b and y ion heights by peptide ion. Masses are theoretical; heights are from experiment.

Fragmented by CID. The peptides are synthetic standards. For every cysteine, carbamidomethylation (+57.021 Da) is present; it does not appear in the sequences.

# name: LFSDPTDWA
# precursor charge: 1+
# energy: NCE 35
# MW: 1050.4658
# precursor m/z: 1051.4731
m/z,int,assignment
463.219,2,b4
589.262,24,y5
661.319,4,b6
704.289,5,y6
776.346,27,b7
791.321,6,y7
938.389,1,y8
962.425,100,b8
$$$$

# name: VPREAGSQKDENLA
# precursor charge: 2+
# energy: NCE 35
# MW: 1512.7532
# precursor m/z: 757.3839
m/z,int,assignment
317.182,2,y3
349.185,2,b7^2+
353.230,3,b3
413.214,1,b8^2+
477.262,4,b9^2+
482.272,45,b4
516.751,2,y10^2+
534.775,15,b10^2+
553.309,63,b5
561.251,1,y5
581.273,2,y11^2+
599.297,17,b11^2+
610.331,7,b6
656.318,29,b12^2+
659.323,7,y12^2+
689.346,10,y6
697.363,9,b7
707.850,17,y13^2+
712.860,100,b13^2+
825.421,23,b8
904.437,3,y8
953.516,23,b9
961.458,3,y9
1032.496,4,y10
1068.543,20,b10
1161.538,2,y11
1197.586,6,b11
$$$$

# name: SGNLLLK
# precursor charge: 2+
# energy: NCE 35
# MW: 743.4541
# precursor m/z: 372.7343
m/z,int,assignment
145.061,33,b2
147.113,84,y1
243.686,5,y4^2+
259.104,33,b3
260.197,88,y2
300.708,9,y5^2+
329.218,19,y6^2+
485.272,90,b5
486.365,69,y4
598.356,41,b6
600.408,100,y5
657.429,29,y6
$$$$

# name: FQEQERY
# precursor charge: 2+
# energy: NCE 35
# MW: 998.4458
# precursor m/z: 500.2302
m/z,int,assignment
182.081,8,y1
276.134,56,b2
338.182,13,y2
405.177,10,b3
409.693,33,b6^2+
426.696,7,y6^2+
467.225,11,y3
533.235,3,b4
595.283,23,y4
662.278,3,b5
724.326,100,y5
818.379,7,b6
852.385,3,y6
$$$$

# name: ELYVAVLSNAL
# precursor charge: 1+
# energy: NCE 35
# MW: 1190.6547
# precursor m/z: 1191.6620
m/z,int,assignment
576.303,2,b5
616.366,2,y6
675.371,9,b6
687.404,1,y7
786.472,1,y8
788.455,13,b7
875.487,5,b8
989.530,6,b9
1060.567,100,b10
1062.619,2,y10
$$$$

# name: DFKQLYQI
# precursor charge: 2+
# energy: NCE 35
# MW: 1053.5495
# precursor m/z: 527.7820
m/z,int,assignment
260.160,16,y2
263.103,10,b2
391.198,5,b3
396.734,4,y6^2+
398.205,7,b6^2+
423.224,38,y3
462.235,100,b7^2+
470.269,3,y7^2+
519.256,34,b4
536.308,1,y4
632.340,46,b5
664.366,8,y5
792.461,22,y6
795.404,43,b6
923.462,32,b7
$$$$

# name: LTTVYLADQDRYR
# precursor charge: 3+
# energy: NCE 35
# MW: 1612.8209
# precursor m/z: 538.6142
m/z,int,assignment
215.139,12,b2
369.188,3,y5^2+
426.702,3,y6^2+
462.220,9,y7^2+
518.762,6,y8^2+
600.294,36,y9^2+
649.828,21,y10^2+
691.403,6,b6
700.352,100,y11^2+
750.876,15,y12^2+
$$$$

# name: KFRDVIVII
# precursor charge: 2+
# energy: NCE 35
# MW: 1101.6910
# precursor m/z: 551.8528
m/z,int,assignment
245.186,6,y2
380.229,3,b6^2+
429.763,21,b7^2+
486.305,100,b8^2+
646.367,1,b5
759.451,7,b6
858.520,18,b7
971.604,3,b8
974.603,2,y8
$$$$

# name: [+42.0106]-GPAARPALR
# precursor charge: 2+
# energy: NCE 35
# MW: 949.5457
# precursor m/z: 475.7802
m/z,int,assignment
175.119,45,y1
197.092,39,b2
268.129,44,b3
288.203,3,y2
306.701,2,y5^2+
339.166,13,b4
342.219,4,y6^2+
359.240,1,y3
377.738,1,y7^2+
426.264,12,y8^2+
456.293,100,y4
495.267,32,b5
592.320,1,b6
612.394,2,y5
663.357,17,b7
683.431,3,y6
776.441,92,b8
$$$$

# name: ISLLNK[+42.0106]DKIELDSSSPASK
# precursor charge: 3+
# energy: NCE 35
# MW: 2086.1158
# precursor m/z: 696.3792
m/z,int,assignment
201.123,2,b2
234.145,1,y2
245.137,2,y5^2+
314.207,9,b3
332.169,1,y7^2+
356.224,2,b6^2+
389.682,1,y8^2+
402.235,19,y4
427.292,10,b4
446.225,8,y9^2+
477.785,16,b8^2+
489.267,26,y5
510.746,9,y10^2+
534.327,15,b9^2+
541.334,7,b5
567.288,8,y11^2+
576.299,50,y6
598.848,100,b10^2+
631.335,12,y12^2+
655.390,49,b11^2+
663.331,62,y7
688.849,18,y13^2+
711.440,6,b6
712.903,30,b12^2+
756.419,36,b13^2+
773.902,17,y14^2+
778.358,98,y8
799.935,6,b14^2+
826.467,9,b7
830.923,86,y15^2+
843.451,12,b15^2+
887.465,58,y16^2+
891.442,68,y9
891.978,27,b16^2+
927.496,5,b17^2+
944.007,64,y17^2+
954.562,19,b8
971.012,11,b18^2+
987.523,43,y18^2+
1020.484,37,y10
1067.646,24,b9
1133.568,4,y11
1196.688,22,b10
$$$$

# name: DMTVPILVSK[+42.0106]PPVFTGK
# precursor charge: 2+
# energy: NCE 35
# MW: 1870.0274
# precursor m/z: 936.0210
m/z,int,assignment
305.182,2,y3
348.122,2,b3
447.191,3,b4
452.250,9,y4
607.861,1,y11^2+
648.372,1,y6
712.929,53,y13^2+
745.424,100,y7
762.463,4,y14^2+
770.412,5,b7
812.987,2,y15^2+
869.480,12,b8
878.508,1,y16^2+
915.530,17,y8
956.512,2,b9
1002.562,34,y9
1101.630,16,y10
1126.618,25,b10
1214.714,9,y11
1223.670,1,b11
1327.798,1,y12
1419.792,7,b13
1424.851,49,y13
1566.860,3,b14
1667.908,3,b15
$$$$